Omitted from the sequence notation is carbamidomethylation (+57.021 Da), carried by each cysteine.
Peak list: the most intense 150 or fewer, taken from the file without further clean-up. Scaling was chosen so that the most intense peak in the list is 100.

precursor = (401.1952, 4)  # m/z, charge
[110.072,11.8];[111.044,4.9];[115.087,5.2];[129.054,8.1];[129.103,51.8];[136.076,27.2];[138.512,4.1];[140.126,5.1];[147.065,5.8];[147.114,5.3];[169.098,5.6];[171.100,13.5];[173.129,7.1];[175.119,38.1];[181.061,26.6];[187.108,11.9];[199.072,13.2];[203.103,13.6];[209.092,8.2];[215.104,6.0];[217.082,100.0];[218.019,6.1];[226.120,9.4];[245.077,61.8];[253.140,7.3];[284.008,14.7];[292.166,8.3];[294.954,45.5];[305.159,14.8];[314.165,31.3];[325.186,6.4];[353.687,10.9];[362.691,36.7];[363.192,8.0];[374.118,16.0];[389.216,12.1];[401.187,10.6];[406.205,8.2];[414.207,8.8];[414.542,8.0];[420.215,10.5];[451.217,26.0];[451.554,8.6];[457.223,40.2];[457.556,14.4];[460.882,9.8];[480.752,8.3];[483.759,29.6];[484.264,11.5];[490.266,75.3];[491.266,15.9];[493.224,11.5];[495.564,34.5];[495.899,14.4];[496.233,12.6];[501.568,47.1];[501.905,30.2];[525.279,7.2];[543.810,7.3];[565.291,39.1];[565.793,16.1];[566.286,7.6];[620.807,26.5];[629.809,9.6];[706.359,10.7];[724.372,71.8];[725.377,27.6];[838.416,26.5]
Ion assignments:
mz,ion
175.119,y1
389.216,y3
490.266,y4
314.165,y5^2
724.372,y6
362.691,y6^2
838.416,y7
483.759,y8^2
565.291,y9^2
629.809,y10^2
420.215,y10^3
501.568,y12^3
215.104,b2
305.159,y5-18^2
706.359,y6-18
353.687,y6-18^2
620.807,y10-18^2
187.108,a2
217.082,internal DE-28
245.077,internal DE
292.166,internal YK
374.118,internal DEE
110.072,immonium H
136.076,immonium Y
363.192,y6^2 iso1
484.264,y8^2 iso1
491.266,y4 iso1
501.905,y12^3 iso1
565.793,y9^2 iso1
725.377,y6 iso1
Proposed sequence: VDEEYKNPHTVDR
How sure: almost certain, 99%
Modifications: none | Molecular formula: C68H104N20O25 | Monoisotopic mass: 1600.7481 Da | Mass error: +2.2 ppm | Cleavages seen: 11 of 12 | Source protein: Phosphorylase b kinase regulatory subunit alpha, liver isoform (PHKA2, P46019) | Location: 380-392 | Protein's organism: Homo sapiens | Residues whose order the peaks leave open: V11-D12

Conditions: Species: Homo sapiens. The digest was prepared with trypsin. The method of fragmentation was HCD.